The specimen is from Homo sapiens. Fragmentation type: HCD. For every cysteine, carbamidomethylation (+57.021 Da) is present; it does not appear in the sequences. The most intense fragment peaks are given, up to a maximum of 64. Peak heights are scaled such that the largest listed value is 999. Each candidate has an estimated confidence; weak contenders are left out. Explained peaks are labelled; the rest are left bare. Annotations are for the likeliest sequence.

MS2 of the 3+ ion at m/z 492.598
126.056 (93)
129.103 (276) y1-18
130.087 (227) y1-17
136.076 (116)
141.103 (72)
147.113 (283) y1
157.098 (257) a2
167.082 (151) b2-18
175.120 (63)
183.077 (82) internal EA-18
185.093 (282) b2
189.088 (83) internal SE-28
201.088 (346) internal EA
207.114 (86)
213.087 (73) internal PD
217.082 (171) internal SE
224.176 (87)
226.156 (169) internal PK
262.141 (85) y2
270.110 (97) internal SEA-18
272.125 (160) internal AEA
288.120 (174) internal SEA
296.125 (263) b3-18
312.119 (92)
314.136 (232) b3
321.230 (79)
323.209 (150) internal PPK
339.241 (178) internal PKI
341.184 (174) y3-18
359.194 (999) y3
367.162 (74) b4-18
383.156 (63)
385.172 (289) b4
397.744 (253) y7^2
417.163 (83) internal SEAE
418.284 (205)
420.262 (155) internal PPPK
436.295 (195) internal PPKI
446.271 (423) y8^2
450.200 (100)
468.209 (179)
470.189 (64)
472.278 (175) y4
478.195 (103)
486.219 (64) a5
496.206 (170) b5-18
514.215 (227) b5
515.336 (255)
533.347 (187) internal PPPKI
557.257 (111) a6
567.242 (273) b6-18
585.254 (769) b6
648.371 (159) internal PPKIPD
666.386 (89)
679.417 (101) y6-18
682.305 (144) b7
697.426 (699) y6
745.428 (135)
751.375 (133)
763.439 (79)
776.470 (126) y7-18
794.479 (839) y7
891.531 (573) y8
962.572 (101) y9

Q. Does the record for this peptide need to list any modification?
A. Modifications to report: none.

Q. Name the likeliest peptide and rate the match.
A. PSEAEAPPPKIPDK
Certainty: very high
Also possible: none

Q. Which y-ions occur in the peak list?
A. y1, y2, y3, y4, y6, y7, y8 and y9.

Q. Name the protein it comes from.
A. Mitogen-activated protein kinase 8 (MAPK8, P45983), residues 327 to 340.

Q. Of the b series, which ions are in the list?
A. b2, b3, b4, b5, b6 and b7.

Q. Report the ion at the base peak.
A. The signal at m/z 359.194 is annotated y3: the last 3 residues (PDK), charge 1+.